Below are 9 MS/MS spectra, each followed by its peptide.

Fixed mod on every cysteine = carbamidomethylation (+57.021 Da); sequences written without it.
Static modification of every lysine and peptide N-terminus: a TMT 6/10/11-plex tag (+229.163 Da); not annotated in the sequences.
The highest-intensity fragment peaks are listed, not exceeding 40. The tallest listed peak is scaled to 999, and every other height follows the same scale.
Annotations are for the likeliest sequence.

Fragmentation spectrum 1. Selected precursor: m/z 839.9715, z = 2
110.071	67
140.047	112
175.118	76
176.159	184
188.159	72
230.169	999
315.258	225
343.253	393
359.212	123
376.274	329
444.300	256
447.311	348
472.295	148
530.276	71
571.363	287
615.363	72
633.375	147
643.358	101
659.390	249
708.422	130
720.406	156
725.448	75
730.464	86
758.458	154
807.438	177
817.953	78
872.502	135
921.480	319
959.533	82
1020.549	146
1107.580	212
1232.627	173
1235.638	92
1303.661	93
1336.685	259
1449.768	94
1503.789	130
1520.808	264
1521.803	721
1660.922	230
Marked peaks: y1 at 376.274 | y2 at 447.311 | y4 at 633.375 | y5 at 720.406 | y6 at 807.438 | y7 at 921.480 | y8 at 1020.549 | y9 at 1107.580 | y10 at 1235.638 | y11 at 1336.685 | b1 at 343.253 | b2 at 444.300 | b4 at 659.390 | b5 at 758.458 | b6 at 872.502 | b7 at 959.533 | b10 at 1232.627 | b11 at 1303.661 | y4-H2O at 615.363 | a1 at 315.258 | a5 at 730.464 | cleaved tag at 230.169
Candidate: LTQSVNSSGEAK (99%)

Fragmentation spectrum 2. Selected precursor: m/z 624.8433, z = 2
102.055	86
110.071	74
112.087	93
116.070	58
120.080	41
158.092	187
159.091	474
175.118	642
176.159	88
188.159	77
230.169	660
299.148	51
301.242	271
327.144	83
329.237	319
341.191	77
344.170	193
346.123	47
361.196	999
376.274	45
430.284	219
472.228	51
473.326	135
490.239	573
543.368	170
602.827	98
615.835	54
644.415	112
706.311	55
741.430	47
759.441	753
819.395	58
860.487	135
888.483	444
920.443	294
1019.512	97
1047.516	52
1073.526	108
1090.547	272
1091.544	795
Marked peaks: y1 at 175.118 | y2 at 361.196 | y3 at 490.239 | y5 at 706.311 | y6 at 819.395 | y7 at 920.443 | b1 at 329.237 | b2 at 430.284 | b3 at 543.368 | b4 at 644.415 | b5 at 759.441 | b6 at 888.483 | y1-NH3 at 158.092 | y2-NH3 at 344.170 | y3-H2O at 472.228 | b5-H2O at 741.430 | a1 at 301.242 | a6 at 860.487 | precursor-H2O(2+) at 615.835 | int TDE at 346.123 | imm E at 102.055 | imm R-NH3 at 112.087 | imm W at 159.091 | cleaved tag at 230.169
Candidate: VTITDEWR (99%)

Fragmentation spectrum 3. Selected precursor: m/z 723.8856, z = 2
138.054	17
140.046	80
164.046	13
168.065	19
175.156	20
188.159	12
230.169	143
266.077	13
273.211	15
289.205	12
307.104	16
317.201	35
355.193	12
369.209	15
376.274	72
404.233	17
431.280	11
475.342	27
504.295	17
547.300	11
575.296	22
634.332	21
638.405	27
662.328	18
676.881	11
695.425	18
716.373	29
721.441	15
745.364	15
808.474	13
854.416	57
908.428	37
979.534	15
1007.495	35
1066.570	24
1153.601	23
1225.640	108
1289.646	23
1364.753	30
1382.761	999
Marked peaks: y1 at 376.274 | y2 at 475.342 | y3 at 638.405 | b1 at 317.201 | b2 at 404.233 | b4 at 575.296 | b5 at 662.328 | y4-CH4SO at 721.441 | y5-CH4SO at 808.474 | y7-CH4SO at 979.534 | y8-CH4SO at 1066.570 | b6-CH4SO at 745.364 | b7-CH4SO at 908.428 | b8-CH4SO at 1007.495 | a1 at 289.205 | a4 at 547.300 | a5 at 634.332 | cleaved tag at 230.169
Candidate: SSGNSM[Oxidation]YVK (90%)

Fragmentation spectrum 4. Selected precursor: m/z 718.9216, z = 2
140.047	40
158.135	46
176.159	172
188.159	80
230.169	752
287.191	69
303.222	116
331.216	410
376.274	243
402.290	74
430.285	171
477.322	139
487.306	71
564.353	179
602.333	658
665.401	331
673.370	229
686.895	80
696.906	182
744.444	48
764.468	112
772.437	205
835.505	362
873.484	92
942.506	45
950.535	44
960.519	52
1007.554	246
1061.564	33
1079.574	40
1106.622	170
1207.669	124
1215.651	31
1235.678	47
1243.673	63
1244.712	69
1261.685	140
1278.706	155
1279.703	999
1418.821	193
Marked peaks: y1 at 376.274 | y2 at 477.322 | y3 at 564.353 | y4 at 665.401 | y5 at 764.468 | y6 at 835.505 | y7 at 950.535 | y8 at 1007.554 | y9 at 1106.622 | b1 at 331.216 | b2 at 430.285 | b3 at 487.306 | b4 at 602.333 | b5 at 673.370 | b6 at 772.437 | b7 at 873.484 | b8 at 960.519 | b9 at 1061.564 | b8-H2O at 942.506 | a1 at 303.222 | a2 at 402.290 | a6 at 744.444 | cleaved tag at 230.169
Candidate: TVGDAVTSTK (99%)

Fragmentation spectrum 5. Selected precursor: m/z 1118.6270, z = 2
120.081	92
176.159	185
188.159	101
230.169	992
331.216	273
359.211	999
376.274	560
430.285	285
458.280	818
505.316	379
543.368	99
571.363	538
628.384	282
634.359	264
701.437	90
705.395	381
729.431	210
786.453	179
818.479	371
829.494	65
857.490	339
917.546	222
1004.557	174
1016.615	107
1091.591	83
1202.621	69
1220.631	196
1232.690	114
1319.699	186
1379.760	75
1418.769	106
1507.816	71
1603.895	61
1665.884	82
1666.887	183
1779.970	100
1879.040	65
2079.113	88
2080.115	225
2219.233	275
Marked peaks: y1 at 376.274 | y2 at 505.316 | y3 at 634.359 | y4 at 705.395 | y5 at 818.479 | y6 at 917.546 | y7 at 1016.615 | y9 at 1232.690 | y10 at 1379.760 | y12 at 1507.816 | y14 at 1665.884 | b1 at 359.211 | b2 at 458.280 | b3 at 571.363 | b4 at 628.384 | b5 at 729.431 | b6 at 786.453 | b7 at 857.490 | b8 at 1004.557 | b9 at 1091.591 | b10 at 1220.631 | b11 at 1319.699 | b12 at 1418.769 | b10-H2O at 1202.621 | a1 at 331.216 | a2 at 430.285 | a3 at 543.368 | a5 at 701.437 | a7 at 829.494 | imm F at 120.081 | cleaved tag at 230.169
Candidate: EVLGTGAFSEVVLAEEK (99%)

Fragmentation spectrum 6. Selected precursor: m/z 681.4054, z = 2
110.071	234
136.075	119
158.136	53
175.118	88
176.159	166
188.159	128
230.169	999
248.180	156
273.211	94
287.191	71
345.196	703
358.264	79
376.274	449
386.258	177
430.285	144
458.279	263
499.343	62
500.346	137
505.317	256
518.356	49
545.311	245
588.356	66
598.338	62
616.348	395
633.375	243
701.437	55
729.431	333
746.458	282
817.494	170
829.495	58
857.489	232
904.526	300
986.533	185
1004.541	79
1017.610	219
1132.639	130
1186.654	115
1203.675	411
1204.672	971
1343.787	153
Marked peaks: y1 at 376.274 | y2 at 505.317 | y3 at 633.375 | y4 at 746.458 | y5 at 817.494 | y6 at 904.526 | y7 at 1017.610 | b1 at 345.196 | b2 at 458.279 | b3 at 545.311 | b4 at 616.348 | b5 at 729.431 | b6 at 857.489 | b7 at 986.533 | y1-H2O at 358.264 | b4-H2O at 598.338 | a2 at 430.285 | a4 at 588.356 | a5 at 701.437 | a6 at 829.495 | cleaved tag at 230.169
Candidate: DISALQEK (99%)

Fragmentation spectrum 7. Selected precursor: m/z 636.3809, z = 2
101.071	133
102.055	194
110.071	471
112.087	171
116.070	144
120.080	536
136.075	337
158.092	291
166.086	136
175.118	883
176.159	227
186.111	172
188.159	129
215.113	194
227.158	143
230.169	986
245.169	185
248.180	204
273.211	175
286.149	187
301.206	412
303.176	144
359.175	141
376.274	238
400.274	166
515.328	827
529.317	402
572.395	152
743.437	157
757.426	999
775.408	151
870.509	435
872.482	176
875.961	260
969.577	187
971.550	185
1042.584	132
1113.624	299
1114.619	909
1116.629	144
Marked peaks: y1 at 175.118 | y3 at 303.176 | y5 at 515.328 | y7 at 743.437 | y8 at 872.482 | y9 at 971.550 | b1 at 301.206 | b2 at 400.274 | b3 at 529.317 | b5 at 757.426 | b6 at 870.509 | b7 at 969.577 | y1-NH3 at 158.092 | y2-NH3 at 215.113 | y3-NH3 at 286.149 | a1 at 273.211 | imm E at 102.055 | imm R-NH3 at 112.087 | cleaved tag at 230.169
Candidate: AVELDLVAGR (99%)

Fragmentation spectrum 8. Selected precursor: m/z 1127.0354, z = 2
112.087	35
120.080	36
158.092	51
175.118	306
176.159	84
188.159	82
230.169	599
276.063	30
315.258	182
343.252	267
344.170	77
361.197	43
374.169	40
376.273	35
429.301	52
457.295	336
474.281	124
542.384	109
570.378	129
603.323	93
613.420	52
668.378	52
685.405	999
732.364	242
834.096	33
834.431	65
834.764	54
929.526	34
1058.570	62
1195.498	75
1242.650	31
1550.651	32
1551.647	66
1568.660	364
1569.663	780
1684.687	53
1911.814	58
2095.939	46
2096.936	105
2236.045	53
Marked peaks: y1 at 175.118 | y2 at 361.197 | y3 at 474.281 | y4 at 603.323 | y5 at 732.364 | y9 at 1195.498 | y12 at 1568.660 | b1 at 343.252 | b2 at 457.295 | b3 at 570.378 | b4 at 685.405 | b6 at 929.526 | b7 at 1058.570 | y1-NH3 at 158.092 | y2-NH3 at 344.170 | y12-H2O at 1550.651 | y12-NH3 at 1551.647 | b4-NH3 at 668.378 | a1 at 315.258 | a2 at 429.301 | a3 at 542.384 | int CD at 276.063 | int PFE at 374.169 | imm R-NH3 at 112.087 | imm F at 120.080 | cleaved tag at 230.169
Candidate: LNLDPFESTCDEELWR (99%)

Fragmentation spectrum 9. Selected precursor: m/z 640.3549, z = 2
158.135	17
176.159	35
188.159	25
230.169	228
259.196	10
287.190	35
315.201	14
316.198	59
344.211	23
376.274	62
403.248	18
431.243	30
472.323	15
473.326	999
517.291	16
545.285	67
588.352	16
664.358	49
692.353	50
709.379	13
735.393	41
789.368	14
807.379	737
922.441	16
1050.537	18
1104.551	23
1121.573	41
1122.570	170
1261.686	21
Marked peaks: y1 at 376.274 | y2 at 473.326 | y3 at 588.352 | b1 at 287.190 | b2 at 344.211 | b3 at 431.243 | b4 at 545.285 | b5 at 692.353 | b6 at 807.379 | b6-H2O at 789.368 | a1 at 259.196 | a3 at 403.248 | a4 at 517.291 | a5 at 664.358 | cleaved tag at 230.169
Candidate: GGSNFDPK (99%)

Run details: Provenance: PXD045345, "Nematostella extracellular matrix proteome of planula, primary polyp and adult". Source organism: Nematostella vectensis. Protein cleavage by trypsin. The instrument in this experiment was Q Exactive.